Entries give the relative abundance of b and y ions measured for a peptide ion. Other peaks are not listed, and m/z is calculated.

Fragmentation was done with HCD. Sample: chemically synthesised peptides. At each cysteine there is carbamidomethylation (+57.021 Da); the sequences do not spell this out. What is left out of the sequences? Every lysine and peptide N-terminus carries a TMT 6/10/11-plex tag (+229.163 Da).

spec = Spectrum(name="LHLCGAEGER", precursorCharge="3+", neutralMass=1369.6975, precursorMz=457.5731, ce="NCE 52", mz=np.array([175.119,240.660,304.162,343.254,361.183,480.313,490.226,561.263,593.397,618.284,778.315]), y=np.array([30,5,2,100,13,32,3,2,1,4,2]), annotation=["y1","b2++","y2","b1","y3","b2","y4","y5","b3","y6","y7"])

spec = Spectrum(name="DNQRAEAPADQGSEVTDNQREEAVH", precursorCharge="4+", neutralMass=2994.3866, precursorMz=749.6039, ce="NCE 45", mz=np.array([156.077,255.145,326.182,345.197,372.204,407.722,455.225,459.240,472.243,507.762,556.288,587.299,591.807,649.310,713.350,741.860,785.376,849.888,890.745,899.432,914.424,943.479,982.470,1007.469,1014.517,1198.545,1297.633]), y=np.array([100,6,1,10,7,2,1,4,21,22,6,4,13,59,6,7,5,6,2,2,1,3,2,2,2,2,3]), annotation=["y1","y2","y3","b1","b4++","b5++","y4","b2","b6++","b7++","b8++","b3","b9++","y11++","b11++","b12++","b13++","y15++","b22+++","b15++","b23+++","b6","y8","b17++","b7","y10","b10"])

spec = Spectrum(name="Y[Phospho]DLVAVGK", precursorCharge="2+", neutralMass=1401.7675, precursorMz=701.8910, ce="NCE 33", mz=np.array([376.276,433.297,473.200,532.366,588.227,603.403,701.311,800.379,815.555,871.416,930.582,970.485,1027.506]), y=np.array([27,94,17,47,100,81,45,57,46,43,14,40,7]), annotation=["y1","y2","b1","y3","b2","y4","b3","b4","y6","b5","y7","b6","b7"])